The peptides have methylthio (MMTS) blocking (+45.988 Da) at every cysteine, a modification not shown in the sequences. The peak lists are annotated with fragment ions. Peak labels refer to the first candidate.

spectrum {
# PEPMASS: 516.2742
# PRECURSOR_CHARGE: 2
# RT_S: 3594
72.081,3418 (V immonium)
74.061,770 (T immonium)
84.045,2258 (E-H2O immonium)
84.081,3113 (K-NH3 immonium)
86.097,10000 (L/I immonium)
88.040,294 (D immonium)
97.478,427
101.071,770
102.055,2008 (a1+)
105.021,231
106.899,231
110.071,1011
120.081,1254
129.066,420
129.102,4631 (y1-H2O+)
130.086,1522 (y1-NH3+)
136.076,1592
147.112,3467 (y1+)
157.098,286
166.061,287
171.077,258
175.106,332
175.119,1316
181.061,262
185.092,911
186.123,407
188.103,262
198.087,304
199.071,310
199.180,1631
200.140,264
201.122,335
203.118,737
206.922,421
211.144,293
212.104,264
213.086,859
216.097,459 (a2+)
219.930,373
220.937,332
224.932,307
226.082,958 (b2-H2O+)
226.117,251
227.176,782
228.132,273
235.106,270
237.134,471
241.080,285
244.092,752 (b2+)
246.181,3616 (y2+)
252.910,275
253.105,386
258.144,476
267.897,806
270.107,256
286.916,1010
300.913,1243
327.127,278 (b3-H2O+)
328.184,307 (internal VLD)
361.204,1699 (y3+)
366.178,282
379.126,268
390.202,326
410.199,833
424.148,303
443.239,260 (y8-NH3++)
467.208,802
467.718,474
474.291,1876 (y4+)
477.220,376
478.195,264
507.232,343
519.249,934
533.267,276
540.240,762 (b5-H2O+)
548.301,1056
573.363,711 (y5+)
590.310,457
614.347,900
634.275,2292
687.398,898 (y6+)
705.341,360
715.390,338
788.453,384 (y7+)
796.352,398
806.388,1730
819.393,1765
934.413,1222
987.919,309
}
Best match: ENTNVLDVK
ID confidence: confident
Mods: none; Chemical formula: C43H74N12O17; Theoretical neutral mass: 1030.5295 Da; Backbone bonds with an ion: 7 of 8; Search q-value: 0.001; Source protein: Nucleoporin NUP84 (NUP84, P52891); Location: 164-172; Organism: Saccharomyces cerevisiae; Neutral mass: 1030.534 Da; Order not shown by the fragments: E1-N2

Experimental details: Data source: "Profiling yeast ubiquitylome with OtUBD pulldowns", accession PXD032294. Organism(s): Saccharomyces cerevisiae. Sample conditions: material: whole cell lysate, affinity pulldown eluate; medium: YPD; time: mid-exponential phase. Enzyme: trypsin. The spectra were recorded on Q Exactive.